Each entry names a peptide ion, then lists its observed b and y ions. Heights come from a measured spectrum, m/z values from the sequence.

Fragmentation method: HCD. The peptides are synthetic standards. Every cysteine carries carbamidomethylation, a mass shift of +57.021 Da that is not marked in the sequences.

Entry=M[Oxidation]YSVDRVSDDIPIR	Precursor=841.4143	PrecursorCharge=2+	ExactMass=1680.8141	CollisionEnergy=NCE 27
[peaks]
175.119/13 (y1),
311.106/2 (b2),
385.256/13 (y3),
498.340/100 (y4),
535.801/26 (y9++),
613.367/32 (y5),
642.849/1 (y11++),
686.365/1 (y12++),
767.897/2 (y13++),
815.426/3 (y7),
914.494/3 (y8),
1069.462/17 (b9),
1184.489/44 (b10),
1297.573/6 (b11),
1507.710/4 (b13)

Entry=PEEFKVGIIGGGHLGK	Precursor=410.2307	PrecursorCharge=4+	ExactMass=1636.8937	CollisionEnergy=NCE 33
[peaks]
147.113/9 (y1),
204.134/19 (y2),
227.103/29 (b2),
227.642/6 (y4++),
256.153/4 (y5++),
284.664/6 (y6++),
313.174/19 (y7++),
316.158/2 (b5++),
317.218/18 (y3),
356.145/35 (b3),
365.692/7 (b6++),
369.716/18 (y8++),
450.745/4 (b8++),
454.277/6 (y4),
454.769/3 (y10++),
503.214/15 (b4),
511.299/4 (y5),
568.320/16 (y6),
625.342/100 (y7),
631.309/9 (b5),
730.377/1 (b6),
738.426/29 (y8),
787.398/3 (b7),
900.483/2 (b8),
908.531/4 (y10),
1007.600/2 (y11)

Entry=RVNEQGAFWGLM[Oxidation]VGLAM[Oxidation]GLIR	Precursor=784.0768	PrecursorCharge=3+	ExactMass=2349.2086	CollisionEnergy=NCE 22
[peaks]
175.119/16 (y1),
256.177/1 (b2),
288.203/14 (y2),
370.220/2 (b3),
378.193/2 (b7++),
395.236/3 (y7++),
401.287/2 (y3),
423.747/4 (y8++),
451.728/2 (b8++),
458.309/13 (y4),
473.281/13 (y9++),
499.262/2 (b4),
544.767/6 (b9++),
546.799/20 (y10++),
573.278/27 (b10++),
603.341/10 (y11++),
605.344/20 (y5),
627.321/5 (b5),
629.820/26 (b11++),
631.852/7 (y12++),
676.381/36 (y6),
684.342/3 (b6),
703.338/66 (b12++),
724.891/16 (y13++),
752.872/36 (b13++),
755.379/16 (b7),
781.383/26 (b14++),
789.465/18 (y7),
798.425/5 (y14++),
837.925/13 (b15++),
846.487/100 (y8),
873.443/8 (b16++),
902.448/31 (b8),
945.555/34 (y9),
946.961/3 (b17++),
975.472/4 (b18++),
1032.014/6 (b19++),
1088.527/23 (b9),
1092.590/19 (y10),
1145.549/15 (b10),
1258.633/12 (b11),
1262.696/8 (y12),
1405.668/5 (b12),
1504.737/2 (b13)

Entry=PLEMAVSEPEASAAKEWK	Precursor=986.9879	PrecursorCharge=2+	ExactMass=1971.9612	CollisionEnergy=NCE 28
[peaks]
147.113/3 (y1),
211.144/20 (b2),
333.192/20 (y2),
340.187/58 (b3),
462.235/9 (y3),
471.227/32 (b4),
542.264/60 (b5),
590.330/5 (y4),
641.333/40 (b6),
661.367/5 (y5),
728.365/12 (b7),
732.404/8 (y6),
820.895/4 (b16++),
857.407/21 (b8),
881.919/13 (y16++),
890.473/11 (y8),
1116.568/100 (y10),
1245.611/18 (y11),
1332.643/63 (y12),
1431.711/23 (y13),
1502.749/4 (y14)